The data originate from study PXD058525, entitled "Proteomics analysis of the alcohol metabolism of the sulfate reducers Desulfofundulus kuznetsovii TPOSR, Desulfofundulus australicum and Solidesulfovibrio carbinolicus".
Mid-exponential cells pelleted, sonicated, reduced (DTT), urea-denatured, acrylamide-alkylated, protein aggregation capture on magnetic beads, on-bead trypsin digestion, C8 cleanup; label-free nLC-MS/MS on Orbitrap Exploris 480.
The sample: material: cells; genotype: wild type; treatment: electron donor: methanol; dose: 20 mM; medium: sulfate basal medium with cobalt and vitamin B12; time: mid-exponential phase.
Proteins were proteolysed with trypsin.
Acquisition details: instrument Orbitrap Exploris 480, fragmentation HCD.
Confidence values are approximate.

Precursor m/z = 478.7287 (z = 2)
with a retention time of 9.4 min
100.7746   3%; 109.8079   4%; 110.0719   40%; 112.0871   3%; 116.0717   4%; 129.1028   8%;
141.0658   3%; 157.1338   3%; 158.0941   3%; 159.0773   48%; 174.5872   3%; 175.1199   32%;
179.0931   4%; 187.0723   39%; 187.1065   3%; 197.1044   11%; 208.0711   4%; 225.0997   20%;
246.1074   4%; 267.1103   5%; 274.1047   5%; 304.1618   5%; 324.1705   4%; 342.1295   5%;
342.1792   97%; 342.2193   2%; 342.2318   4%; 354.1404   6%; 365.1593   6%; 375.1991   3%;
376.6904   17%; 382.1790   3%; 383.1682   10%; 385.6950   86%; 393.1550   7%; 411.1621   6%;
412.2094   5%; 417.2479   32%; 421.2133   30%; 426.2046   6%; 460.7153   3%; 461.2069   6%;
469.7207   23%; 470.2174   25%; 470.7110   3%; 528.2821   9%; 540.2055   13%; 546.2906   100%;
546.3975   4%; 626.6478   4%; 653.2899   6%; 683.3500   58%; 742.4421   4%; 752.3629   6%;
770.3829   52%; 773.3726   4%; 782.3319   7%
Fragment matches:
ion	m/z
imm(H)	110.0719
imm(R-NH3)	112.0871
y1-NH3	158.0941
a2	159.0773
y1	175.1199
b2	187.0723
int SH-CO	197.1044
int SH	225.0997
a3	246.1074
int HE	267.1103
b3	274.1047
y2	304.1618
y5 2+	342.1792
int SHE	354.1404
y6-H2O 2+	376.6904
a4	383.1682
y6 2+	385.6950
b4-H2O	393.1550
b4	411.1621
y7-H2O 2+	412.2094
y3	417.2479
y7 2+	421.2133
p-H2O 2+	469.7207
p-NH3 2+	470.2174
y4-H2O	528.2821
b5	540.2055
y4	546.2906
b6	653.2899
y5	683.3500
y6	770.3829
b7	782.3319
Top candidate: DASHELER
Chance of being right: 99%
PTMs: none
Molecular formula: C38H61N13O16
Precursor error: +7.2 ppm
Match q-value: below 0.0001
Residues the ladder does not order: none